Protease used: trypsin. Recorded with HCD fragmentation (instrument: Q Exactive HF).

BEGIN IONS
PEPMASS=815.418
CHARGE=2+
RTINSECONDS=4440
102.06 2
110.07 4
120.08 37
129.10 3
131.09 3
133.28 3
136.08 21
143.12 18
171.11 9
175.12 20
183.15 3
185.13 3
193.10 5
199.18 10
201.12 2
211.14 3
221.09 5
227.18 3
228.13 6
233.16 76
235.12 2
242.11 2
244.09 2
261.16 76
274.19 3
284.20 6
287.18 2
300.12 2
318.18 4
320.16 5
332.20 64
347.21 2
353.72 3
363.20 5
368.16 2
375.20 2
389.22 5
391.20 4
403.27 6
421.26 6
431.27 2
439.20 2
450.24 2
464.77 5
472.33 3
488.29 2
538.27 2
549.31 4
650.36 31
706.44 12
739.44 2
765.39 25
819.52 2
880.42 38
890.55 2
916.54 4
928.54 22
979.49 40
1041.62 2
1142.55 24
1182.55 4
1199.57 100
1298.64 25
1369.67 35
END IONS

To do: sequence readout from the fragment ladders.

A neutral mass of 1628.821 Da follows from the precursor at m/z 815.418 with charge 2+.

y series, C-terminal residue first, counted from water plus a proton (19.018):
y1 175.12: +156.10 = R
y2 274.19: +99.07 = V
y3 421.26: +147.07 = F
y4 549.31: +128.05 = Q
y5 650.36: +101.05 = T
y6 765.39: +115.03 = D
y7 880.42: +115.03 = D
y8 979.49: +99.07 = V
y9 1142.55: +163.06 = Y
y10 1199.57: +57.02 = G
y11 1298.64: +99.07 = V
y12 1369.67: +71.03 = A
Remaining mass between the last y ion and MH+: 260.16 = possibly F + L/I (order not shown)

Here is the b series, read from the N-terminus and starting from a proton (1.007):
b2 261.16: +260.15 = possibly F + L/I (order not shown)
b3 332.20: +71.04 = A
b4 431.27: +99.07 = V
b5 488.29: +57.02 = G

That gives <gap 260.15>AVGYVDDTQFVR; these steps do not settle the rest.

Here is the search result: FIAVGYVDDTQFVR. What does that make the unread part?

- FI: calculated 260.152, observed 260.15
Peptide mass: 1628.820 Da (calculated).

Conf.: 99%
Assignments:
| m/z | ion |
|---|---|
| 1199.57 | y(10) |
| 261.16 | b(2) |
| 233.16 | a(2) |
| 332.20 | b(3) |
| 979.49 | y(8) |
| 880.42 | y(7) |
| 120.08 | Imm-F |
| 1369.67 | y(12) |
| 650.36 | y(5) |
| 1298.64 | y(11) |
| 765.39 | y(6) |
| 1142.55 | y(9) |
| 136.08 | Imm-Y |
| 175.12 | y(1) |
| 143.12 | internal-AV-CO |
| 171.11 | internal-AV |
| 228.13 | internal-AVG |
| 403.27 | a(4) |
| 284.20 | internal-IAV |
| 421.26 | y(3) |
| 221.09 | internal-GY |
| 193.10 | internal-GY-CO |
| 320.16 | internal-VGY |
| 391.20 | internal-AVGY |
| 549.31 | y(4) |
| 1182.55 | y(10)-NH3 |
| 274.19 | y(2) |
| 185.13 | internal-IA |
| 375.20 | internal-QFV |
| 431.27 | b(4) |
| 488.29 | b(5) |